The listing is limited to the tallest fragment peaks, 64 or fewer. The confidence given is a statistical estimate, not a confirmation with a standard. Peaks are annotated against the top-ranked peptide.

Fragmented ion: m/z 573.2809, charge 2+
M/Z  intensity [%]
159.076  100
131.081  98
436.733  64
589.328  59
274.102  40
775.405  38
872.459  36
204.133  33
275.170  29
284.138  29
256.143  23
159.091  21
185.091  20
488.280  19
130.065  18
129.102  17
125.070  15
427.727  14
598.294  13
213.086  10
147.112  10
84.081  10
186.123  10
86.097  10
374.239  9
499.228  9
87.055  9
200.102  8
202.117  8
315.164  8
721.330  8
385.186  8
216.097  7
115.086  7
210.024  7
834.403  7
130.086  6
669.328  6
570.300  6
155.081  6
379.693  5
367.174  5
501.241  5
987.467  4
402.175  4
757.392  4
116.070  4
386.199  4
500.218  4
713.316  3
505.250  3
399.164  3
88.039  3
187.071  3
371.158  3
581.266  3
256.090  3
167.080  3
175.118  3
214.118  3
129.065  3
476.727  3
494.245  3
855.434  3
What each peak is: 147.11 (y1 +K) | 204.13 (y2 +G) | 275.17 (y3 +A) | 374.24 (y4 +V) | 488.28 (y5 +N) | 589.33 (y6 +T) | 775.41 (y7 +W) | 872.46 (y8 +P) | 436.73 (y8^2) | 494.25 (y9^2 +D) | 159.08 (b2 +SA) | 274.10 (b3 +D) | 371.16 (b4 +P) | 129.10 (y1-H2O) | 130.09 (y1-NH3) | 186.12 (y2-H2O) | 757.39 (y7-H2O) | 379.69 (y7-NH3^2) | 855.43 (y8-NH3) | 427.73 (y8-H2O^2) | 256.09 (b3-H2O) | 131.08 (a2) | 129.07 (AG internal) | 185.09 (DP-CO internal) | 187.07 (AD internal) | 213.09 (DP internal) | 214.12 (NV internal) | 216.10 (TN internal) | 256.14 (PW-CO internal) | 284.14 (PW internal) | 315.16 (TNV internal) | 367.17 (PWT-H2O internal) | 385.19 (PWT internal) | 386.20 (TNVA internal) | 399.16 (DPW internal) | 402.18 (WTN internal) | 499.23 (PWTN internal) | 501.24 (WTNV internal) | 598.29 (PWTNV internal) | 669.33 (PWTNVA internal) | 84.08 (imm. K-NH3) | 87.06 (imm. N) | 88.04 (imm. D) | 159.09 (imm. W)
Hits: {"SADPWTNVAGK": 0.99}
Theoretical neutral mass: 1144.5513 Da
Precursor mass error: -3.5 ppm
Intensity explained: 86%
Protein: Small ribosomal subunit protein bS1 (rpsA, A0A0K2G782)
Protein's organism: Nitrospira moscoviensis
Neutral mass: 1144.547 Da
Order not shown by the fragments: S1-A2

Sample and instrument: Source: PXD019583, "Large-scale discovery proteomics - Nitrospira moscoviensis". Organism(s): Nitrospira moscoviensis. The sample: run type: fraction series; strain: M-1; genome: NZ_CP011801.1; material: cells; medium: NOB mineral salts medium with nitrite; setting: membrane bioreactor, steady state; extract: soluble protein fraction, high pH reversed-phase fractionated; fraction: high pH fraction 3. Enzyme: trypsin. The mass spectrometer was Q Exactive.